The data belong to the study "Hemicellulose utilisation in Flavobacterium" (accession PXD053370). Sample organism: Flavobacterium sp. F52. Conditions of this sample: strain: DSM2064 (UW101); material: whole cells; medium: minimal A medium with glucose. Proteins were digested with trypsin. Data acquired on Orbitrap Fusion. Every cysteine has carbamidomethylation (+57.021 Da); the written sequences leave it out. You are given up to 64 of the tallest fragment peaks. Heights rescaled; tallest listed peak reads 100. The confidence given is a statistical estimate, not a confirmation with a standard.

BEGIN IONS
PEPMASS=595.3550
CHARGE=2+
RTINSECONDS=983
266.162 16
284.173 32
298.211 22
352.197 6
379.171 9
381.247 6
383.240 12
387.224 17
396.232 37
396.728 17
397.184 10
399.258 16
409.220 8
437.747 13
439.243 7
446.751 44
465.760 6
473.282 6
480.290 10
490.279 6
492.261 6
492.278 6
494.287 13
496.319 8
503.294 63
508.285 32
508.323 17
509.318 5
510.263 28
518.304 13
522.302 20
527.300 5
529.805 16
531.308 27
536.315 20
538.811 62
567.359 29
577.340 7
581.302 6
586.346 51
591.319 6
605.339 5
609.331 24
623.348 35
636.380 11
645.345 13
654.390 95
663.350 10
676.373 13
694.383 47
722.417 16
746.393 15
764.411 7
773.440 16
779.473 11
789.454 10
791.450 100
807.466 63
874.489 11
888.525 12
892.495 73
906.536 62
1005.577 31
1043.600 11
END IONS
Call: LALTHSALVHK, high, 99%
Theoretical neutral mass: 1188.6979 Da
Mass error: -2.1 ppm
Explained intensity: 81%
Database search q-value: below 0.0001
Neutral mass: 1188.695 Da
Residues the ladder does not order: none
Annotated peaks:
ion	m/z
y(2)-H2O	266.162
y(2)	284.173
b(3)	298.211
internal-LTH	352.197
b(4)-H2O	381.247
y(3)	383.240
y(7)-H2O++	387.224
y(7)++	396.232
internal-THSA	397.184
b(4)	399.258
internal-HSAL	409.220
y(8)-H2O++	437.747
y(8)++	446.751
y(9)-H2O++	494.287
y(4)	496.319
y(9)++	503.294
a(5)	508.323
b(5)-H2O	518.304
b(10)++	522.302
y(10)-H2O++	529.805
b(5)	536.315
y(10)++	538.811
y(5)	567.359
precursor-H2O++	586.346
b(6)-H2O	605.339
b(6)	623.348
y(6)-H2O	636.380
y(6)	654.390
b(7)-H2O	676.373
b(7)	694.383
y(7)-H2O	773.440
a(8)	779.473
b(8)-H2O	789.454
y(7)	791.450
b(8)	807.466
y(8)-H2O	874.489
b(9)-H2O	888.525
y(8)	892.495
b(9)	906.536
y(9)	1005.577
b(10)	1043.600